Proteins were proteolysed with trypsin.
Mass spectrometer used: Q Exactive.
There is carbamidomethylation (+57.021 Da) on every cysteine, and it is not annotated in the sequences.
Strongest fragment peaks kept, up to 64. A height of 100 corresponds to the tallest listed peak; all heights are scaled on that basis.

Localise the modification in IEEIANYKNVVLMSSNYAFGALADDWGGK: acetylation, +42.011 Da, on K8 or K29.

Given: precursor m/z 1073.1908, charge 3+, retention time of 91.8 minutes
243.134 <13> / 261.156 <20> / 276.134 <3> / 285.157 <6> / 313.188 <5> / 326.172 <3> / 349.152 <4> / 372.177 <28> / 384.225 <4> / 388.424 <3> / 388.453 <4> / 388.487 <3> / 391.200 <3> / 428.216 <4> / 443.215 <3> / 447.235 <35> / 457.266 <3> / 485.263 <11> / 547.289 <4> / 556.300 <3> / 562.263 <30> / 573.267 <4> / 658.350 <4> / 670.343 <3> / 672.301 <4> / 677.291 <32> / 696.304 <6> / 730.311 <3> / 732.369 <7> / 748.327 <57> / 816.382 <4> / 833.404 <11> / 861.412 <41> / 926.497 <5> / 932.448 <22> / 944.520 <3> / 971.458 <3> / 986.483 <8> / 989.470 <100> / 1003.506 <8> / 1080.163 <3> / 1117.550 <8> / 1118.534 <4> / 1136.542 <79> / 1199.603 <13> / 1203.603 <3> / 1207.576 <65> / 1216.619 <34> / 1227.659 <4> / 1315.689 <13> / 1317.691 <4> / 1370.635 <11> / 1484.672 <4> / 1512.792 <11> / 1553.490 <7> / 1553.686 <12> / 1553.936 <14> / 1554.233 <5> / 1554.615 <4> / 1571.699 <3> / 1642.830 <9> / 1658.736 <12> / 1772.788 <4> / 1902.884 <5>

The site turns out to be K8: IEEIANYK(+42.01)NVVLMSSNYAFGALADDWGGK. It is K8, and not K29, that fits y10+ at 989.470, y11+ at 1136.542 and y12+ at 1207.576.

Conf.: 0.90
Marked peaks:
ion	m/z
y3+	261.16
y4+	447.24
y5+	562.26
y6+	677.29
y7+	748.33
y8+	861.41
y9+	932.45
y10+	989.47
y11+	1136.54
y12+	1207.58
y13+	1370.64
y14+	1484.67
y15+	1571.70
y16+	1658.74
y18+	1902.88
b2+	243.13
b3+	372.18
b4+	485.26
b5+	556.30
b6+	670.34
b7+	833.40
b8+	1003.51
b9+	1117.55
b10+	1216.62
b11+	1315.69
b11++	658.35
y7-H2O+	730.31
y10-H2O+	971.46
y11-H2O+	1118.53
y15-H2O+	1553.69
b7-NH3+	816.38
b8-NH3+	986.48
b10-NH3+	1199.60
a4+	457.27
internal AFG	276.13
internal K(+42.01)N	285.16
internal NVV	313.19
internal ANY	349.15
internal K(+42.01)NV	384.23
internal EIAN	428.22
internal EEIA	443.22
internal YK(+42.01)NV	547.29